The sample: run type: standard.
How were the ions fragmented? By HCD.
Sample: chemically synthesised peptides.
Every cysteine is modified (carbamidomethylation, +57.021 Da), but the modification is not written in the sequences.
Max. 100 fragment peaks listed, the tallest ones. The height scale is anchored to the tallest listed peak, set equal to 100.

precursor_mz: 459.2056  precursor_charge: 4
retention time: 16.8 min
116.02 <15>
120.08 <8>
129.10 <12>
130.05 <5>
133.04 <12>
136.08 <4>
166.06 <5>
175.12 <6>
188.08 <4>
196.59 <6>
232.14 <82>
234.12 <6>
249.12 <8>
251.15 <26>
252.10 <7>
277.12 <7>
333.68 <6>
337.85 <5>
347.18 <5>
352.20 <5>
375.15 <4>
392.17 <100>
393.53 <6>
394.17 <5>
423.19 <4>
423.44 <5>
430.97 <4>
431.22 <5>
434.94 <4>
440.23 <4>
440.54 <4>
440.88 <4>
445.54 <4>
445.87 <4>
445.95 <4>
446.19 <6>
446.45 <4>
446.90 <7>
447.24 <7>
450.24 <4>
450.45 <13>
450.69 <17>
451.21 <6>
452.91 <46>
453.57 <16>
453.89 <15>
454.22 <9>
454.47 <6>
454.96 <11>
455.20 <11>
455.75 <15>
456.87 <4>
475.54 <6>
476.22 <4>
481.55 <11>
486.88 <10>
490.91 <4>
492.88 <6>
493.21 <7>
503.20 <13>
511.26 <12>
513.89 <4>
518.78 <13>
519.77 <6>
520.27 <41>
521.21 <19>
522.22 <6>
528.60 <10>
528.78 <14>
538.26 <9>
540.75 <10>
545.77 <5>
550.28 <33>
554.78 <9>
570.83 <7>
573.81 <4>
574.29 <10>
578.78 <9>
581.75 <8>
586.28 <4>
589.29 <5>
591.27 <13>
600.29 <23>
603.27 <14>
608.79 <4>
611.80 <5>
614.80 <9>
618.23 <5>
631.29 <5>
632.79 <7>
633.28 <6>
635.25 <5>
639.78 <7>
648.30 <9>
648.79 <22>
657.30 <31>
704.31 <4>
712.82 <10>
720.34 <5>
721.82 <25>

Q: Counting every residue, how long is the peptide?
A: Number of residues: 15.

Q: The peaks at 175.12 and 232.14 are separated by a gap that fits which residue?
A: It works out to 57.02, which fits glycine (G) (residue mass 57.02).

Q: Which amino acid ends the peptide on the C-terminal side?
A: The residue is arginine (R).

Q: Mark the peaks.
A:
175.12 → y1
232.14 → y2
392.17 → y3
196.59 → y3 2+
635.25 → y5
251.15 → b2
352.20 → b3
538.26 → b5
333.68 → b6 2+
520.27 → b9 2+
347.18 → b9 3+
600.29 → b10 2+
657.30 → b11 2+
721.82 → b12 2+
481.55 → b12 3+
375.15 → y3-NH3
188.08 → y3-NH3 2+
503.20 → y4-H2O
252.10 → y4-H2O 2+
618.23 → y5-NH3
511.26 → b9-H2O 2+
591.27 → b10-H2O 2+
648.30 → b11-H2O 2+
648.79 → b11-NH3 2+
712.82 → b12-H2O 2+
249.12 → FE-CO internal
277.12 → FE internal
120.08 → immonium F
133.04 → immonium C(cam)

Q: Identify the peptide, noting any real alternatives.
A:
- IHTGEKPFECNECGR, almost certain, 99%

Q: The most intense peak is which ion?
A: The peak at m/z 392.17 is y3: the last 3 residues (CGR), charge 1+.

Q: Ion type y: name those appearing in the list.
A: y1, y2, y3 and y5.

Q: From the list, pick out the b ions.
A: b2, b3, b5, b6, b9, b10, b11 and b12.

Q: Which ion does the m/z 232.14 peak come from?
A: m/z 232.14: y2, the last 2 residues (GR), charge 1+.